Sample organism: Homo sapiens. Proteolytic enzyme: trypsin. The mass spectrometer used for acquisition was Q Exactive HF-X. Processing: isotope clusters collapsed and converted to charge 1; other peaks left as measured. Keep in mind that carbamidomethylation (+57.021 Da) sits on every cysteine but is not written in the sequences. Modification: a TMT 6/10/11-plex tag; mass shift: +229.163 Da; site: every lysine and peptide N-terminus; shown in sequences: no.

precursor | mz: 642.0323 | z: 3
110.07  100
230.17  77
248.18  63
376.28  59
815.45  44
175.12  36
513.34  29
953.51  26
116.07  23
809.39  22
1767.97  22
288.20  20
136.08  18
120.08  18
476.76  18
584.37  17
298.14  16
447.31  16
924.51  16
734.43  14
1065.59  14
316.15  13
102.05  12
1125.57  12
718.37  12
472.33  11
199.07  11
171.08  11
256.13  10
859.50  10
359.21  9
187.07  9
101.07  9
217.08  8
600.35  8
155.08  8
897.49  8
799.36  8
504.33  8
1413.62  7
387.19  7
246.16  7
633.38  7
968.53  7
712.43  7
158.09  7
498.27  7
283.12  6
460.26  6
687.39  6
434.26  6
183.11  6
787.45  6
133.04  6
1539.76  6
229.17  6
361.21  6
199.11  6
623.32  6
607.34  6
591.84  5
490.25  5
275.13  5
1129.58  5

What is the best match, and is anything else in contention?
IEQSQHLFQAHK 0.99

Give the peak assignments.
110.07 = immonium H, 230.17 = intact tag, 376.28 = y(1), 815.45 = b(5), 513.34 = y(2), 120.08 = immonium F, 476.76 = b(6)^2, 584.37 = y(3), 1065.59 = b(7), 102.05 = immonium E, 859.50 = y(5), 101.07 = immonium Q, 600.35 = b(3), 712.43 = y(4), 687.39 = b(4), 787.45 = a(5)